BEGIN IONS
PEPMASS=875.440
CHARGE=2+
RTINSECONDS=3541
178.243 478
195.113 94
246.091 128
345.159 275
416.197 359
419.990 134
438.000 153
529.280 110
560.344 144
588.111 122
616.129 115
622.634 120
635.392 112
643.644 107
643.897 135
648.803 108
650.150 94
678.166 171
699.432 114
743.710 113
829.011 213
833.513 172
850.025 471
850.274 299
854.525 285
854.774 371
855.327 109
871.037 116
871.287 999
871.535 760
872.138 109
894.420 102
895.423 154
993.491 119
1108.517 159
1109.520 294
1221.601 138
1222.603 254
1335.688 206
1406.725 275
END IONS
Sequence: (carb)-AMVALIDVFHQYSGR, probability 0.75
Neutral mass: 1748.865 Da
Fragment assignments:
- 246.091: b2+
- 345.159: b3+
- 416.197: b4+
- 529.280: b5+
- 894.420: y7+
- 993.491: y8+
- 1108.517: y9+
- 1221.601: y10+

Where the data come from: The sample derives from Homo sapiens. Sample conditions: material: post mortem brain cortex. For digestion, trypsin was used. Fragmentation was carried out by HCD, with Orbitrap Fusion Lumos as the instrument.